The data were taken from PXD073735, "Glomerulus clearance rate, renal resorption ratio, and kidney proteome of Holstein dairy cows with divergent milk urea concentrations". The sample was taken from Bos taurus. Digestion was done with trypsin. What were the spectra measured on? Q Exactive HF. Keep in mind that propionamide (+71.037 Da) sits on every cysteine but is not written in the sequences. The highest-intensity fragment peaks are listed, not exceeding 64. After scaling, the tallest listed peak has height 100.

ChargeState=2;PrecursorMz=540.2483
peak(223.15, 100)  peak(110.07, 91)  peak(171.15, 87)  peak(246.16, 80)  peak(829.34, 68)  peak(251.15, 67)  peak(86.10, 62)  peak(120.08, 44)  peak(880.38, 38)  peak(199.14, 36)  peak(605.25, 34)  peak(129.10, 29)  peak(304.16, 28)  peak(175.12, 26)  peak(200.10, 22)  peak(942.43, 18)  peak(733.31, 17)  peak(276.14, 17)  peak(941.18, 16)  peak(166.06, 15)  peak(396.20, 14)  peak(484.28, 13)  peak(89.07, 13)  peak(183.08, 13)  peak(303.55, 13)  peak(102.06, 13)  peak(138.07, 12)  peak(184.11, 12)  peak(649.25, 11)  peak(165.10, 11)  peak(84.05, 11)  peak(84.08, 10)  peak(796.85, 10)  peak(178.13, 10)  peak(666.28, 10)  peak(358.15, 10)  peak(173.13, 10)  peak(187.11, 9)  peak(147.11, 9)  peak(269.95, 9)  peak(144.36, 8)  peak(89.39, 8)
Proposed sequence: HIYW[+31.9898]SDAR, fairly high
Theoretical neutral mass: 1078.4832 Da; Precursor error: -1.1 ppm; Share of listed intensity explained: 48%; Bond coverage: 5 of 7; Taxon: Bos taurus; Precursor neutral mass: 1078.482 Da
Annotated peaks:
* 175.12 = y1
* 246.16 = y2
* 666.28 = y5
* 829.34 = y6
* 942.43 = y7
* 251.15 = b2
* 649.25 = y5-NH3
* 396.20 = b3-H2O
* 223.15 = a2
* 86.10 = imm. L/I
* 110.07 = imm. H